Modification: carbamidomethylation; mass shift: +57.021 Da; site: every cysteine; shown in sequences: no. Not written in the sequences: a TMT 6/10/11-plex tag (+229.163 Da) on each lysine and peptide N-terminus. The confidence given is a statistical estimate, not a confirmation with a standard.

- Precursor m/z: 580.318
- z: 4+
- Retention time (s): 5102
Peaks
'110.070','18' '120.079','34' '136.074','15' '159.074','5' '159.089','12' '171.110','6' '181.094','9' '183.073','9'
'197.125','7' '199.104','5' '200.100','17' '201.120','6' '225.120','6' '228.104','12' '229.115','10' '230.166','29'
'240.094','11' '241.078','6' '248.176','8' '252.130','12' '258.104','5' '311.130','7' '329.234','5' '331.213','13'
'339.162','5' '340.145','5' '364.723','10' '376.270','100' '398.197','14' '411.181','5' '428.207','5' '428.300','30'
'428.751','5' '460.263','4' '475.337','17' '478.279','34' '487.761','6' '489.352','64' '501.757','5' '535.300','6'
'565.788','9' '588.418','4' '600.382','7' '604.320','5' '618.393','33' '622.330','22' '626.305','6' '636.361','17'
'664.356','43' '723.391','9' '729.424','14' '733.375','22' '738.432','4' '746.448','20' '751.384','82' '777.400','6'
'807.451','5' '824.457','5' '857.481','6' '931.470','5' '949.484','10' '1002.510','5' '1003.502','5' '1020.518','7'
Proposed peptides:
- VVPPDSFQAQAM(+15.99)VDIVK, 90%
Modified residues: oxidation on M12
Chemical formula: C99[13C]8H174N22[15N]2O30S
Calculated monoisotopic mass: 2317.2757 Da
Cleavages seen: 6 of 16
Precursor neutral mass: 2317.243 Da
Residues the ladder does not order: P3-S6, F7-D14
Fragment ions:
| m/z | ion |
|---|---|
| 120.079 | Imm-F |
| 230.166 | cleaved tag |
| 329.234 | b1 |
| 376.270 | y1 |
| 428.300 | b2 |
| 475.337 | y2 |
| 588.418 | y3 |
| 824.457 | b6 |

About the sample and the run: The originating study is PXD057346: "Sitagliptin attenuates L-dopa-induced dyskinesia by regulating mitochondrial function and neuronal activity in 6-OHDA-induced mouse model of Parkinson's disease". The sample was sourced from Mus musculus. Conditions of this sample: run type: fraction series; material: striatum; mixed conditions: vehicle + L-dopa and sitagliptin + L-dopa; fraction: fraction 07. Protease for the digest: trypsin. Acquisition details: instrument Orbitrap Exploris 240, fragmentation HCD.